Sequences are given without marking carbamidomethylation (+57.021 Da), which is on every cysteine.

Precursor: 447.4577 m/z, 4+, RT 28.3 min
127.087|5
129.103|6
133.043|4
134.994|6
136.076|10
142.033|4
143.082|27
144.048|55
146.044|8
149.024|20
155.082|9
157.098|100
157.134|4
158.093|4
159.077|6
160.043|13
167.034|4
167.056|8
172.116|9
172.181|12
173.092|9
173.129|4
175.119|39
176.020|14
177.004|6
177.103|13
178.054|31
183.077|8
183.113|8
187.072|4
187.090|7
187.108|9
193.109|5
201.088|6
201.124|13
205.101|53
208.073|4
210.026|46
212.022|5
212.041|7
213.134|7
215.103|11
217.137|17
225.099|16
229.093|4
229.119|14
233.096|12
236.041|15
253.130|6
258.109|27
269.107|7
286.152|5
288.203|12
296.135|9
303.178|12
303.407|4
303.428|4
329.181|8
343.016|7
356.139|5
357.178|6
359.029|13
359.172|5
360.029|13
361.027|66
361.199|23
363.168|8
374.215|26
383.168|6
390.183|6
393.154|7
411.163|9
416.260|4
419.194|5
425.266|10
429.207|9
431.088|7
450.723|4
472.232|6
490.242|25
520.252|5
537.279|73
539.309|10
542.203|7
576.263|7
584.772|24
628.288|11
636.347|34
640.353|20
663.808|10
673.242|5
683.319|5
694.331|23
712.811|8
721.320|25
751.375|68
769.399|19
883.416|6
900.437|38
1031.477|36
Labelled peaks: 158.093 = y1-17, 175.119 = y1, 205.101 = a2, 213.134 = y3^2, 233.096 = b2, 288.203 = y2, 296.135 = internal ASH, 356.139 = internal SHM, 390.183 = y9^3, 411.163 = internal DASH, 419.194 = y10^3, 425.266 = y3, 450.723 = y7^2, 539.309 = y4, 576.263 = y9-17^2, 584.772 = y9^2, 628.288 = y10^2, 640.353 = y5, 663.808 = y11^2, 712.811 = y12-17^2, 721.320 = y12^2, 769.399 = y6, 883.416 = y7-17, 900.437 = y7, 1031.477 = y8
Possible sequences:
  TMLDASHMMETNHIR | 0.99
Modified residues: none
Elemental formula: C72H119N23O24S3
Theoretical neutral mass: 1785.7960 Da
Mass error: +3.2 ppm
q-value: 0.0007

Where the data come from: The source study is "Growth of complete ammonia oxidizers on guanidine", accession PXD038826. Taxonomy: Candidatus Nitrospira inopinata. Cells lysed in urea/thiourea, reduced with DTT, alkylated with iodoacetamide, trypsin digested, desalted on C18 ZipTips; nanoLC-MS on Q Exactive HF, Orbitrap MS 350-1550 m/z at 120,000 resolution. Proteins were cut into peptides with trypsin. The peptide ions were fragmented by HCD; the mass spectrometer was Q Exactive HF.